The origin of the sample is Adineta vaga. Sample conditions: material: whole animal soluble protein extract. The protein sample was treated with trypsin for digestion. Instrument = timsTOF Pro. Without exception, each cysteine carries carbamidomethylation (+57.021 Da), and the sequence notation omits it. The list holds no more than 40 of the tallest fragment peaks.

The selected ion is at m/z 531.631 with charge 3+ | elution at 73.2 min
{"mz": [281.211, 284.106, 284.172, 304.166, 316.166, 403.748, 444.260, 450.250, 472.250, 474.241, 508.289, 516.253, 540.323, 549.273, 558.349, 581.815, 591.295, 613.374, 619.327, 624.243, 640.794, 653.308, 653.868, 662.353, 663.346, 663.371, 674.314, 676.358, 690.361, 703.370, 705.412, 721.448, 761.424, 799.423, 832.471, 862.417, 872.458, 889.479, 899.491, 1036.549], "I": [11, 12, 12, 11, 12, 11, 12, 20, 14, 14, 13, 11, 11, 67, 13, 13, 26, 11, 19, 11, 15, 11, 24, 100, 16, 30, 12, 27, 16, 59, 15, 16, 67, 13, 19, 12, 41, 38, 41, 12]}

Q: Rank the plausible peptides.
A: LKPAFFQVLCEIK
Conf.: very high

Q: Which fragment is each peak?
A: 549.27 is y4, 662.35 is y5, 761.42 is y6, 889.48 is y7, 1036.55 is y8, 676.36 is y11^2+, 832.47 is b7, 872.46 is y7-17, 540.32 is b5-17, 316.17 is PAF internal, 444.26 is KPAF internal, 591.30 is PAFFQ internal, 690.36 is PAFFQV internal

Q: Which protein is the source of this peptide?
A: Uncharacterized protein (EDS130_LOCUS17139, A0A814K0X5, Adineta ricciae), residues 89 to 101; number of other genes with the same peptide: 11.

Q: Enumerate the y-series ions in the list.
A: y4, y5, y6, y7, y8 and y11.

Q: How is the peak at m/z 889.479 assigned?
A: At m/z 889.479: y7, corresponding to the last 7 residues (QVLCEIK), charge 1+.